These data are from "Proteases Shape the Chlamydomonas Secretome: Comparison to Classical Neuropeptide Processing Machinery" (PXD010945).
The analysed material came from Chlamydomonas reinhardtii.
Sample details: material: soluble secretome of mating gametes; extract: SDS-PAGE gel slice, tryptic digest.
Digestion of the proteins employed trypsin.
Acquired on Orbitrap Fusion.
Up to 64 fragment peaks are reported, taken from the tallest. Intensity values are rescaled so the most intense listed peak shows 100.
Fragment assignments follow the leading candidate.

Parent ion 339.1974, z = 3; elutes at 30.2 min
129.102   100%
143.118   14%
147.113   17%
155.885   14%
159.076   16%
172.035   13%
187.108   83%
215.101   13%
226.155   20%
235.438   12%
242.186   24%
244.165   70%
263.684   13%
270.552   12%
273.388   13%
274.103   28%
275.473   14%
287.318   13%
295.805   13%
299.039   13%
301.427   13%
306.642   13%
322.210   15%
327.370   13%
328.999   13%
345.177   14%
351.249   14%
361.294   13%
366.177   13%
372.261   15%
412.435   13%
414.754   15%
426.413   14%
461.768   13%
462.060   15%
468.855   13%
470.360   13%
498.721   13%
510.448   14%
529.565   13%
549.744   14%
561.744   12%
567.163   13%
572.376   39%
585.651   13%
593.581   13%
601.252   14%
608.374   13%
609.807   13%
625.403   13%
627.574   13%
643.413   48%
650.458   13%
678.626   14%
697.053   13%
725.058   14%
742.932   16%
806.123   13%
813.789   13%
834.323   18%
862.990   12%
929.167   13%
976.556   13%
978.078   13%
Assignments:
  147.113 y1
  244.165 y2
  372.261 y3
  572.376 y5
  643.413 y6
  322.210 y6^2
  159.076 b2
  274.103 b3
  129.102 y1-H2O
  226.155 y2-H2O
  625.403 y6-H2O
Top hit: TGDVASLKPK
How sure: firm
Not ruled out: nothing close
Modifications: none | Calculated monoisotopic mass: 1014.5710 Da | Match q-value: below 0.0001 | Order not fixed by the main ion series: T1-G2, S6-L7